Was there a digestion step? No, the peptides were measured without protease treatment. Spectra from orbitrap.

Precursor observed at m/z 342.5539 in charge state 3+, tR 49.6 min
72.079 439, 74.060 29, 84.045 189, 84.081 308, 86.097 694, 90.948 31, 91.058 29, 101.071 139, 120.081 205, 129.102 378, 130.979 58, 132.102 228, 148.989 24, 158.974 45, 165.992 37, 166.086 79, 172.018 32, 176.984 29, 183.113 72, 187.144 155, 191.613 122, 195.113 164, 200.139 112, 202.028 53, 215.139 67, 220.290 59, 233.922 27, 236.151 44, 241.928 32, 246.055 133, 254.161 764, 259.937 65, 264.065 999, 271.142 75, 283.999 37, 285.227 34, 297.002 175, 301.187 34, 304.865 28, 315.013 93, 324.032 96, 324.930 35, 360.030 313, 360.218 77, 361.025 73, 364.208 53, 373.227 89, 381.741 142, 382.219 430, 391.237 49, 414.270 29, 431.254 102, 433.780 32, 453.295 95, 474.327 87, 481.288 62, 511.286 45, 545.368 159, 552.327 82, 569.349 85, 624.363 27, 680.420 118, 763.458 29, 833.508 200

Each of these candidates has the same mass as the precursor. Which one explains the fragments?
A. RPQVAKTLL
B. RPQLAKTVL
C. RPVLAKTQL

The answer is RPQVAKTLL, option A. Counting the matched b and y ions gives 10 for A, 4 for B and 2 for C.

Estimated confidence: almost certain, 99%
Peak assignments:
132.102 y1+
474.327 y4+
545.368 y5+
254.161 b2+
382.219 b3+
191.613 b3++
481.288 b4+
552.327 b5+
680.420 b6+
391.237 b7++
236.151 b2-H2O+
364.208 b3-H2O+
763.458 b7-H2O+
453.295 a4+
301.187 internal AKT
414.270 internal AKTL
72.079 imm(V)
74.060 imm(T)
84.045 imm(Q-NH3)
84.081 imm(K-NH3)
86.097 imm(L/I)
101.071 imm(Q)